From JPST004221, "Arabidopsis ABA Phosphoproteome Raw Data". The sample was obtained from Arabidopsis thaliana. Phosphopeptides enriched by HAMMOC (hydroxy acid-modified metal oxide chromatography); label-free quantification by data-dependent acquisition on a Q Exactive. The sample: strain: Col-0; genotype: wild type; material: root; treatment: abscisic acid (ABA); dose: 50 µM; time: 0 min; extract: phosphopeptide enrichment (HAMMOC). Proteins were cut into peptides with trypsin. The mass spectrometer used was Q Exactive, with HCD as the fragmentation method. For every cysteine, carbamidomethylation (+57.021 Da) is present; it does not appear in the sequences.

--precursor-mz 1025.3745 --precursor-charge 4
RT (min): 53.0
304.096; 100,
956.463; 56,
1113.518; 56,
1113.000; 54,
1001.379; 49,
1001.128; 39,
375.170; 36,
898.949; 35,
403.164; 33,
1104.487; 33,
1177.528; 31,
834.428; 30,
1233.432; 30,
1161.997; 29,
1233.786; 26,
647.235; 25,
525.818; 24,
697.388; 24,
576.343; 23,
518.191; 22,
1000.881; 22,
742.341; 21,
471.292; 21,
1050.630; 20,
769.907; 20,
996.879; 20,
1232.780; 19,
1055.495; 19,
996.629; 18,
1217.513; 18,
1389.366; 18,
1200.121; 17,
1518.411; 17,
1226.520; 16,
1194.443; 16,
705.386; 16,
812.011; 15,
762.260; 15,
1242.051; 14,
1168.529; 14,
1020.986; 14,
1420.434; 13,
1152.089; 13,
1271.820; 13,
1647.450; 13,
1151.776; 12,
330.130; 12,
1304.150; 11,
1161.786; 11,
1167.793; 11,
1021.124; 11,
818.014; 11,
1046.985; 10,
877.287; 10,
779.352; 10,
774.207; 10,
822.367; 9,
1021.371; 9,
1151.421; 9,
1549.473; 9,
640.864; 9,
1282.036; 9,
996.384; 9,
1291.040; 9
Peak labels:
304.10: b3+
956.46: y16++
1113.00: y19-H3PO4++
1001.38: prec-H3PO4++++ 2nd isotope
1001.13: prec-H3PO4++++ isotope
375.17: a4+
898.95: y15++
403.16: b4+
1104.49: y18++
1177.53: y20-H3PO4++
834.43: y14++
1162.00: y19++
647.24: b6+
525.82: y9++
697.39: y6+
576.34: y10++
518.19: b5+
1000.88: prec-H3PO4++++
471.29: y4+
1050.63: y9+
769.91: y13++
1232.78: y30+++
1055.50: y18-H3PO4++
1217.51: y20-H2O++
1389.37: b12+
1518.41: b13+
1226.52: y20++
1194.44: y29+++
705.39: y12++
762.26: b7+
1242.05: y21-H3PO4++
1020.99: y17++
1420.43: b13-H3PO4+
1647.45: b14+
330.13: internal-DVD
1304.15: y32+++
1021.12: prec-NH3++++
818.01: y20+++
877.29: b8+
1021.37: prec-NH3++++ isotope
1151.42: y28+++
1549.47: b14-H3PO4+
640.86: y11++
1282.04: y21-H2O++
1291.04: y21++
Assignment: GMDVDEDDS[+79.9663]DDDEEEDS[+79.9663]EDEEEEETPKKPEPINK
Reliability: confident
Calculated monoisotopic mass: 4097.4665 Da | Error: +0.6 ppm | Share of listed intensity explained: 76% | Bond coverage: 23 of 33 | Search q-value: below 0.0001 | Order not fixed by the main ion series: G1-M2, S9-D12, P26-K28, P29-E30, P31-K34